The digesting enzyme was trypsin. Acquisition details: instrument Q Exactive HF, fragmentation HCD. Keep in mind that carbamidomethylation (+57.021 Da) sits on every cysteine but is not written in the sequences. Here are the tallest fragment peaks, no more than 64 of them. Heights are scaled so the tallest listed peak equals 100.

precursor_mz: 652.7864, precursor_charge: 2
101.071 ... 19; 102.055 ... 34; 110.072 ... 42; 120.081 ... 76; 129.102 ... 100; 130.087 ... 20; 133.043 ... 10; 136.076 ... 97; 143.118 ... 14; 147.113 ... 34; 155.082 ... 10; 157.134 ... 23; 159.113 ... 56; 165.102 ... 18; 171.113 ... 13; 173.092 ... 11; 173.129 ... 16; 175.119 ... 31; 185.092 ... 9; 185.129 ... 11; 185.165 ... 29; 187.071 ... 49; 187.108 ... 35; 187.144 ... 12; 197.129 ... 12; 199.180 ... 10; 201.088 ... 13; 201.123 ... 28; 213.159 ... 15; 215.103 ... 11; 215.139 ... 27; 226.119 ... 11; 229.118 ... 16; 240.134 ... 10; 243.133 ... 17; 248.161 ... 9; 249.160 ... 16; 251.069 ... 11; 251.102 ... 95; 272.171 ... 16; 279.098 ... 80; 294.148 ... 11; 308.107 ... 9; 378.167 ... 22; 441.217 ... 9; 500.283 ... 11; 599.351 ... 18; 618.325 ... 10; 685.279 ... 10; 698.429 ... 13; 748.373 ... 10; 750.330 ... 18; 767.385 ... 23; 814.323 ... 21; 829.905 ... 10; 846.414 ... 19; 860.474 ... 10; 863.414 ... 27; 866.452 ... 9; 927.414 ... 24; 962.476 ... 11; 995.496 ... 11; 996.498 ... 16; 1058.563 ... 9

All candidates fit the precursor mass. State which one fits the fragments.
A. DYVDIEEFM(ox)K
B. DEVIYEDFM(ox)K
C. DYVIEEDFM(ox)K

Pick C, DYVIEEDFM(ox)K.

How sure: almost certain
Fragment ions:
- 129.102: y1-H2O
- 136.076: Y immonium
- 251.102: a2
- 279.098: b2
- 120.081: F immonium
- 102.055: E immonium
- 147.113: y1
- 863.414: y7-CH4SO
- 927.414: y7
- 378.167: b3
- 814.323: y6
- 130.087: y1-NH3
- 750.330: y6-CH4SO
- 294.148: y2
- 685.279: y5
- 441.217: y3